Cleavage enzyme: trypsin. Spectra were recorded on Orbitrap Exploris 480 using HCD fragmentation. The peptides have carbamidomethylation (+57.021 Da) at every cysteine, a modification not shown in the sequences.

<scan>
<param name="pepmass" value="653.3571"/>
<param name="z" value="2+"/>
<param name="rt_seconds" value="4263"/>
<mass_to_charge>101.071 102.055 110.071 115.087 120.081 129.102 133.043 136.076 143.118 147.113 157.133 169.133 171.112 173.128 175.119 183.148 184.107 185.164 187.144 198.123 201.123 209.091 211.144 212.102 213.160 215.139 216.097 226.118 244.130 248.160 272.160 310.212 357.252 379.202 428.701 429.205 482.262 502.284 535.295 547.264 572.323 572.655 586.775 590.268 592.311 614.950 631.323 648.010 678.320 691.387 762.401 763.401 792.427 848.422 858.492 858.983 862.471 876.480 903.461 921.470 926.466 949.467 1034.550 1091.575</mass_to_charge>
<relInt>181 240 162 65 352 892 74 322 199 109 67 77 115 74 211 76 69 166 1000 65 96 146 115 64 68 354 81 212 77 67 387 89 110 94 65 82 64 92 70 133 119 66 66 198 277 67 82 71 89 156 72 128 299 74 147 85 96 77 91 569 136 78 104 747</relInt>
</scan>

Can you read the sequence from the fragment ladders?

The neutral mass is 1304.700 Da for the 2+ precursor at m/z 653.3571.

The y-ion series, read from the C-terminus, with a start of 19.018 (water plus a proton):
y1 147.113: +128.095 = K
y2 248.160: +101.047 = T
y3 379.202: +131.042 = M
y? 535.295: +156.093 = possibly R, or G + V (order not shown)
y? 592.311: +57.016 = G
y? 691.387: +99.076 = V
y? 792.427: +101.040 = T
y? 921.470: +129.043 = E
y? 1034.550: +113.080 = L/I
y? 1091.575: +57.025 = G
Intact peptide (MH+) less the final y ion: 214.13 = possibly L/I + T (order not shown)

b series (read from the N-terminus; start 1.007, a proton):
b2 215.139: +214.132 = possibly L/I + T (order not shown)
b3 272.160: +57.021 = G

Putting the steps together: <gap 214.132>GLETVG<gap 156.093>MTK. This is not a full sequence. Read L as L or I.

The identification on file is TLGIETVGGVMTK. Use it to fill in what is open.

214.132 = TL (calculated 214.132)
156.093 = GV (calculated 156.090)
Whole peptide: calculated 1304.701 Da, measured 1304.700.

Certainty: very high, 99%
Peaks accounted for: y_1 (147.113), y_2 (248.160), y_3 (379.202), y_5 (535.295), y_6 (592.311), y_7 (691.387), y_8 (792.427), y_9 (921.470), y_10 (1034.550), y_11 (1091.575), b_2 (215.139), b_3 (272.160), y_1-H2O (129.102), y_9-H2O (903.461), a_2 (187.144), imm(E) (102.055)